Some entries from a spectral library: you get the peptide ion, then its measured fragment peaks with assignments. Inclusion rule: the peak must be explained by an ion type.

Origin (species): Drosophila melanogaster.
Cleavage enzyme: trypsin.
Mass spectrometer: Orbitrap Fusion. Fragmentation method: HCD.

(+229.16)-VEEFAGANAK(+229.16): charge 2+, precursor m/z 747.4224
230.17:100.0 <intact tag> | 259.09:2.1 <internal EE> | 301.24:31.4 <a1> | 314.15:1.4 <internal AGAN> | 329.24:33.9 <b1> | 376.28:30.1 <y1> | 388.15:1.4 <internal EEF-H2O> | 406.16:1.3 <internal EEF> | 430.29:11.0 <a2> | 447.31:21.3 <y2>
458.28:35.2 <b2> | 544.33:3.8 <y3-NH3> | 559.33:17.9 <a3> | 561.36:22.4 <y3> | 587.32:51.3 <b3> | 632.39:11.8 <y4> | 672.39:1.6 <y5-NH3> | 689.42:37.9 <y5> | 706.40:14.7 <a4> | 734.39:34.2 <b4>
738.42:7.0 <parent-H2O 2+> | 738.91:9.7 <parent-NH3 2+> | 743.43:1.5 <y6-NH3> | 760.45:29.2 <y6> | 777.44:5.6 <a5> | 805.43:26.4 <b5> | 862.45:22.5 <b6> | 890.50:1.6 <y7-NH3> | 905.50:6.2 <a7> | 907.52:21.8 <y7>
933.49:17.8 <b7> | 1018.55:2.5 <y8-H2O> | 1019.54:4.3 <y8-NH3> | 1036.56:13.2 <y8> | 1047.53:17.9 <b8> | 1090.58:1.9 <a9> | 1118.57:8.9 <b9> | 1147.60:3.0 <y9-H2O> | 1165.61:20.3 <y9>
Conf.: almost certain, 99%

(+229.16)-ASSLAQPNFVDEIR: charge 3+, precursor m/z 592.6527
120.08:5.5 <immonium F> | 158.09:3.2 <y1-NH3> | 175.12:16.2 <y1> | 184.11:4.4 <internal PN-CO> | 200.10:3.8 <internal AQ> | 212.10:21.1 <internal PN> | 230.17:18.3 <intact tag> | 234.12:3.3 <internal NF-CO> | 245.08:4.2 <internal DE> | 262.12:2.7 <internal NF>
271.18:3.9 <y2-NH3> | 273.21:4.3 <a1> | 288.20:24.4 <y2> | 301.21:8.2 <b1> | 359.17:10.3 <internal PNF> | 388.24:9.3 <b2> | 399.24:3.2 <y3-H2O> | 417.25:22.9 <y3> | 447.28:9.8 <a3> | 457.26:12.8 <b3-H2O>
475.27:65.2 <b3> | 515.25:2.7 <y4-NH3> | 532.27:21.6 <y4> | 560.36:26.2 <a4> | 570.35:10.2 <b4-H2O> | 573.27:2.8 <internal PNFVD> | 588.36:100.0 <b4> | 631.34:19.6 <y5> | 631.40:8.0 <a5> | 659.39:61.1 <b5>
759.46:8.5 <a6> | 778.41:23.9 <y6> | 787.45:24.7 <b6> | 875.43:6.7 <y7-NH3> | 892.45:22.8 <y7> | 972.48:8.3 <y8-NH3> | 989.51:62.0 <y8> | 1100.54:4.7 <y9-NH3>
Conf.: almost certain, 99%

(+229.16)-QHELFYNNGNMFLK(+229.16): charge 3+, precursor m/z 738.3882
120.08:21.0 <immonium F> | 136.08:25.9 <immonium Y> | 172.07:5.1 <internal NG> | 229.09:5.2 <internal NN> | 230.17:56.6 <intact tag> | 248.15:14.2 <b2 2+> | 278.11:6.1 <internal YN> | 286.11:7.6 <internal NNG> | 312.67:96.2 <b3 2+> | 330.23:7.5 <a1>
358.23:26.9 <b1> | 369.21:82.0 <b4 2+> | 376.27:98.4 <y1> | 442.74:30.7 <b5 2+> | 467.29:7.6 <a2> | 489.36:100.0 <y2> | 495.29:41.1 <b2> | 524.27:6.3 <b6 2+> | 581.30:8.3 <b7 2+> | 596.33:13.0 <a3>
624.33:89.4 <b3> | 629.81:4.4 <b8-NH3 2+> | 636.43:79.8 <y3> | 638.32:4.1 <b8 2+> | 658.32:6.2 <b9-NH3 2+> | 666.83:7.3 <b9 2+> | 715.34:7.0 <b10-NH3 2+> | 767.47:32.9 <y4> | 856.49:17.3 <a5> | 881.51:11.8 <y5>
884.48:56.2 <b5> | 921.50:5.2 <y6-NH3> | 938.53:16.1 <y6> | 1019.55:7.7 <a6> | 1047.54:16.7 <b6> | 1052.57:6.6 <y7> | 1149.59:3.9 <y8-NH3> | 1161.59:7.5 <b7> | 1166.62:3.9 <y8>
Conf.: almost certain, 99%

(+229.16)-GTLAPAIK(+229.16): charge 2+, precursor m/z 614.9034
169.10:4.9 <internal AP> | 230.17:91.6 <intact tag> | 259.20:3.4 <a1> | 287.19:10.9 <b1> | 360.24:10.8 <a2> | 376.27:71.0 <y1> | 388.24:29.9 <b2> | 473.33:25.0 <a3> | 483.31:2.9 <b3-H2O> | 489.36:19.7 <y2>
501.32:54.1 <b3> | 544.36:15.1 <a4> | 560.40:7.0 <y3> | 572.36:75.5 <b4> | 605.90:6.5 <parent-H2O 2+> | 657.45:100.0 <y4> | 669.41:3.8 <b5> | 712.45:5.5 <a6> | 728.49:28.4 <y5> | 740.45:23.5 <b6>
825.54:4.3 <a7> | 841.57:7.7 <y6> | 853.53:15.5 <b7> | 942.62:4.6 <y7>
Conf.: almost certain, 99%

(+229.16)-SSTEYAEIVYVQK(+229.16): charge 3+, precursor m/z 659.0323
136.08:28.8 <immonium Y> | 185.17:2.1 <internal IV-CO> | 201.09:7.5 <internal AE> | 213.16:1.2 <internal IV> | 215.14:1.5 <internal EI-CO> | 230.17:24.8 <intact tag> | 235.11:1.9 <internal YA> | 235.14:12.5 <internal VY-CO> | 243.13:1.2 <internal EI> | 244.16:1.7 <y2-NH3 2+>
252.67:1.3 <y2 2+> | 263.14:4.5 <internal VY> | 317.20:2.0 <b1> | 364.15:3.0 <internal EYA> | 376.28:38.4 <y1> | 404.23:2.1 <b2> | 486.32:5.2 <y2-H2O> | 487.27:1.2 <b3-H2O> | 487.31:12.7 <y2-NH3> | 504.33:55.5 <y2>
505.28:3.6 <b3> | 603.40:34.4 <y3> | 606.33:3.9 <a4> | 616.31:1.5 <b4-H2O> | 634.33:46.9 <b4> | 749.44:1.8 <y4-NH3> | 766.47:37.1 <y4> | 769.39:5.0 <a5> | 779.38:1.8 <b5-H2O> | 797.39:41.7 <b5>
840.43:2.9 <a6> | 850.41:1.4 <b6-H2O> | 865.54:12.7 <y5> | 868.43:36.6 <b6> | 969.47:10.2 <a7> | 978.62:1.5 <y6> | 979.46:1.6 <b7-H2O> | 997.47:100.0 <b7> | 1082.56:2.4 <a8> | 1110.55:15.4 <b8>
1209.62:4.8 <b9>
Conf.: almost certain, 99%

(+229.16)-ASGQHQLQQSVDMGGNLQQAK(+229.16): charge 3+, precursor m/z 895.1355
230.17:42.6 <intact tag> | 242.15:7.3 <internal QL> | 257.12:5.0 <internal QQ> | 266.12:5.6 <internal QH> | 273.21:5.0 <a1> | 301.21:8.7 <b1> | 355.69:30.1 <b5 2+> | 370.21:4.9 <internal QLQ> | 376.28:44.7 <y1> | 388.24:5.7 <b2>
419.72:100.0 <b6 2+> | 445.26:11.8 <b3> | 447.31:44.4 <y2> | 476.26:34.8 <b7 2+> | 531.78:5.6 <b8-NH3 2+> | 540.29:29.9 <b8 2+> | 545.32:17.9 <a4> | 557.36:4.3 <y3-H2O> | 558.35:12.2 <y3-NH3> | 573.32:78.4 <b4>
575.37:39.1 <y3> | 595.81:4.4 <b9-NH3 2+> | 596.31:4.6 <b9-NH3 2+ isotope> | 604.32:13.8 <b9 2+> | 638.83:14.4 <b10-H2O 2+> | 639.34:15.8 <b10-H2O 2+ isotope> | 647.84:5.4 <b10 2+> | 682.38:21.9 <a5> | 685.42:4.1 <y4-H2O> | 686.40:14.2 <y4-NH3>
703.43:28.2 <y4> | 710.38:57.2 <b5> | 746.38:7.7 <b12-NH3 2+> | 746.88:8.7 <b12-NH3 2+ isotope> | 754.89:12.9 <b12 2+> | 755.39:15.4 <b12 2+ isotope> | 810.44:9.8 <a6> | 816.51:13.7 <y5> | 838.44:42.2 <b6> | 923.53:4.6 <a7>
930.56:7.6 <y6> | 951.52:21.3 <b7> | 987.58:11.0 <y7> | 1027.57:5.1 <y8-NH3> | 1044.60:23.2 <y8> | 1079.58:13.4 <b8> | 1175.64:11.4 <y9> | 1290.67:13.1 <y10> | 1389.74:4.8 <y11> | 1476.77:5.6 <y12>
Conf.: almost certain, 99%